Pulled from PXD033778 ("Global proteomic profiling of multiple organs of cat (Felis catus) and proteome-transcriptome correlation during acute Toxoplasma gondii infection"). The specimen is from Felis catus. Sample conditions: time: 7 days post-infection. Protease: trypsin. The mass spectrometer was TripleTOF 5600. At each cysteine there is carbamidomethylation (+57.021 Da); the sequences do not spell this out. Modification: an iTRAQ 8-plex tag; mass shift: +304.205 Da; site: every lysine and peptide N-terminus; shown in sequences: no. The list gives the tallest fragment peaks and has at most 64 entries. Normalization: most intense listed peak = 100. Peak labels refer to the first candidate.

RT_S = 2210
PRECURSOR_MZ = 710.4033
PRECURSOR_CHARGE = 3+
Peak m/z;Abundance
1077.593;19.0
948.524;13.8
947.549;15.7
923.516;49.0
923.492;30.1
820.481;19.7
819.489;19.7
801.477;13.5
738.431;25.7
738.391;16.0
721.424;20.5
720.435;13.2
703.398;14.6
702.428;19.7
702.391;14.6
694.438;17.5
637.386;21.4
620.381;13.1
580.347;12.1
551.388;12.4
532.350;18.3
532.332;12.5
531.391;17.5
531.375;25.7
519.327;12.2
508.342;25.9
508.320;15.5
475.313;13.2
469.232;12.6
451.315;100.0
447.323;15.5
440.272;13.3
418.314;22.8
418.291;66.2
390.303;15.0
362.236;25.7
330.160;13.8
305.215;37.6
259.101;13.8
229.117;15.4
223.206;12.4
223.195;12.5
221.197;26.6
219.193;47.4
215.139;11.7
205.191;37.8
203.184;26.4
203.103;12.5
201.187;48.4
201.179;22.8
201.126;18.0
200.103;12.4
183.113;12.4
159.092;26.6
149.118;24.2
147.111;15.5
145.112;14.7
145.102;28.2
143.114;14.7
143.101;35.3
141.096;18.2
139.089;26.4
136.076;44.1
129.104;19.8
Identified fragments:
Imm-Y 136.076
a1 390.303
b1 418.291
y1 451.315
y2 508.342
b2 531.375
y3 637.386
b3 694.438
y4 738.431
y5-H2O 819.489
y5-NH3 820.481
b5 923.516
y6-H2O 947.549
y6-NH3 948.524
Best hit: ILYNDLGAQVTEGK (99%)
PTMs: only the fixed ones | Chemical formula: C81[13C]14H157N23[15N]2O29 | Calculated monoisotopic mass: 2128.1989 Da | Intensity explained: 32% | Bonds covered: 8 of 13 | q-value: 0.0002 | Protein: Utrophin (UTRN, A0ABI7X2K6) | Location: 1526-1539 | Species: Felis catus